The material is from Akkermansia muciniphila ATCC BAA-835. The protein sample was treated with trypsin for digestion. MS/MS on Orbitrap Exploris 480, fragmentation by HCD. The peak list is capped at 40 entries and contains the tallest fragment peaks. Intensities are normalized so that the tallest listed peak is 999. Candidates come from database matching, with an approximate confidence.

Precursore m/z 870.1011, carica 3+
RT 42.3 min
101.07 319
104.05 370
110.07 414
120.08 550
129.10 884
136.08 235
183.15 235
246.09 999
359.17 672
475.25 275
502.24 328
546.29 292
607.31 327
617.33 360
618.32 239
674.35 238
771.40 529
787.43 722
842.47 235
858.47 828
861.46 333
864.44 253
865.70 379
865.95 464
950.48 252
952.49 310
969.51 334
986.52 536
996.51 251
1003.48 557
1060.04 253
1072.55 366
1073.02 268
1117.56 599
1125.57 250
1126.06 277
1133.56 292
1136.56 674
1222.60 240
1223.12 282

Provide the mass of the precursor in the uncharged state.
A neutral mass of 2607.281 Da follows from (m/z − 1.00728) × 3.

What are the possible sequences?
MNIMKMMKQVQQMQAGLAAAQEK, 0.99

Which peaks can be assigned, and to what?
246.09 (b2); 129.10 (y1-H2O); 858.47 (y9); 787.43 (y8); 1136.56 (b9); 359.17 (b3); 1117.56 (y11); 986.52 (y10); 104.05 (Imm-M); 617.33 (y6); 969.51 (y10-NH3); 101.07 (Imm-Q); 546.29 (y5); 475.25 (y4); 1060.04 (y19²⁺); 864.44 (prec-NH3³⁺); 996.51 (b17²⁺); 1125.57 (y20²⁺); 1222.60 (b22-H2O²⁺); 618.32 (b5)